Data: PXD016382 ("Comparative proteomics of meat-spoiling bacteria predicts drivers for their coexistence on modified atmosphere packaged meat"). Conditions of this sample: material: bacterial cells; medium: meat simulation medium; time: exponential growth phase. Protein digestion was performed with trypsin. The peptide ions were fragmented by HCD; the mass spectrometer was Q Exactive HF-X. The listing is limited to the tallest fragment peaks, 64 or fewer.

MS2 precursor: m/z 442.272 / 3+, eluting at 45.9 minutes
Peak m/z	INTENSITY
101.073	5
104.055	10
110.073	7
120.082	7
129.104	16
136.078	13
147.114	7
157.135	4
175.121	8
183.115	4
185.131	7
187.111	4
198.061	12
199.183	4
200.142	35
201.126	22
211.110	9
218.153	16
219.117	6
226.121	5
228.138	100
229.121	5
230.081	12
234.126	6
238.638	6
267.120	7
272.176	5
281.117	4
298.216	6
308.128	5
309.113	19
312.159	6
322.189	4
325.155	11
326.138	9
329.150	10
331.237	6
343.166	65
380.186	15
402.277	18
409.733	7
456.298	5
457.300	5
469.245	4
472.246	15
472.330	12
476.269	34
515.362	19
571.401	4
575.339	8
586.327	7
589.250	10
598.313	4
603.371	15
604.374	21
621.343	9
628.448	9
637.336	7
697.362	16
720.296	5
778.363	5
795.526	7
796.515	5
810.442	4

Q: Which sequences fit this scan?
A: DLKDPQIIAIAK - very strong

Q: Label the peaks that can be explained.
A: Q immonium 101.07 | y(1)-H2O 129.10 | y(1) 147.11 | y(2)-H2O 200.14 | a(2) 201.13 | b(2)-H2O 211.11 | y(2) 218.15 | b(2) 229.12 | y(3) 331.24 | y(4) 402.28 | b(4) 472.25 | y(5) 515.36 | y(6) 628.45 | b(6) 697.36 | b(7) 810.44

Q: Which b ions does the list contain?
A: b2, b4, b6 and b7.

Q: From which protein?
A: Ribonuclease HIII (rnhC, A0AAW8RFX8, Carnobacterium divergens), residues 137 to 148.